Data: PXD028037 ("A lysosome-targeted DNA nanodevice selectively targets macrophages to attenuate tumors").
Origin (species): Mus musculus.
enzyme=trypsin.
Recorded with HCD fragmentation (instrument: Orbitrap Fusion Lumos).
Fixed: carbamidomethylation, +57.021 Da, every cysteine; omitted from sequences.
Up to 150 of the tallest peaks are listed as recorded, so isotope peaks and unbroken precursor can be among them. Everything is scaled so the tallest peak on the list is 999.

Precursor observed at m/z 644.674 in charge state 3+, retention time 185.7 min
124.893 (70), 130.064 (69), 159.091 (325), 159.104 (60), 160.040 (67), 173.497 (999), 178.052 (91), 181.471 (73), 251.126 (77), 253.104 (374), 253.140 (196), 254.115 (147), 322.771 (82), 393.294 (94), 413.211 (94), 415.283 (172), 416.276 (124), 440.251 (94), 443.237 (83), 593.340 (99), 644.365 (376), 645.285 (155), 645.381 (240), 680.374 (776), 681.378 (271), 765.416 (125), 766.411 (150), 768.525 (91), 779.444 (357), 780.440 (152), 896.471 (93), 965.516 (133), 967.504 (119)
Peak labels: y5+ 593.340, y6+ 680.374, y7+ 779.444, y8+ 965.516, b4+ 440.251, b7+ 765.416, b8+ 896.471, b9+ 967.504, immonium W 159.091, y6+ M+1 681.378, y7+ M+1 780.440
Peptide call: KDPVPDLMAWVSSFAIR
Assignment confidence: 0.90
Share of listed intensity explained: 40%
Bond coverage: 7 of 16
Protein: Alpha-N-acetylglucosaminidase (Naglu, O88325)
Protein positions: 463-479
Taxon: Mus musculus
Measured neutral mass: 1931.000 Da
Order taken from the database: K1-V4, P5-L7, S13-R17